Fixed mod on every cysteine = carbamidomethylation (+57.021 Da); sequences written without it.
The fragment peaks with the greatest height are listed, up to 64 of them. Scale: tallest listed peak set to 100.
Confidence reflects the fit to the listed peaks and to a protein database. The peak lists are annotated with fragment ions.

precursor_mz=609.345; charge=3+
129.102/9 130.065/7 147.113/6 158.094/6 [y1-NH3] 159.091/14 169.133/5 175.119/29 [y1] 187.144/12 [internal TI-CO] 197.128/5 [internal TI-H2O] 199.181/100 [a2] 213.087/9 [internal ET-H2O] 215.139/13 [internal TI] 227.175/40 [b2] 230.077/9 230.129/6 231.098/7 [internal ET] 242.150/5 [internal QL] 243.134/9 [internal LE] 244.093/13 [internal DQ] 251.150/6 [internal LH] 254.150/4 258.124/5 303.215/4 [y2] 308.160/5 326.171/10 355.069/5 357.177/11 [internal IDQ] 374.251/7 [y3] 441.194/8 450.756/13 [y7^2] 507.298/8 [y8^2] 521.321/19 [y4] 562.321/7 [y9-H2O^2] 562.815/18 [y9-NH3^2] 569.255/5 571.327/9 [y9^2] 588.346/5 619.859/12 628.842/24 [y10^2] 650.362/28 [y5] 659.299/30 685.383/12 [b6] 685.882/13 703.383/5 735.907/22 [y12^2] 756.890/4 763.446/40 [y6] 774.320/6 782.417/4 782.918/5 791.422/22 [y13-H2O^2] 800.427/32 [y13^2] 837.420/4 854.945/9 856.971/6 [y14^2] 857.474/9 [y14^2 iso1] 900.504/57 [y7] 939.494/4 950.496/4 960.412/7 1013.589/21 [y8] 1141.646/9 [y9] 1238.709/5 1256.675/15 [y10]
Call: LLETIDQLHLEFAKR
Chance of being right: 0.99
Mods: none; Calculated mass: 1825.0098 Da; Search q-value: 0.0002; Source protein: Actinin alpha 2 (ACTN2, A0A8D1QD64); Position in protein: 510-524; Residues whose order the peaks leave open: T4-I5

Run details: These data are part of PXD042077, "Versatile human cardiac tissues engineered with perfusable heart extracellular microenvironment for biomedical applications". Origin (species): Sus scrofa domesticus. Porcine hearts decellularized and processed to ECM hydrogel; bottom-up proteomics digestion; LC-MS/MS on Q Exactive HF. Sample conditions: material: decellularized heart extracellular matrix hydrogel. Digestion protease: trypsin. Peptides were fragmented with HCD and the spectra were recorded on Q Exactive HF.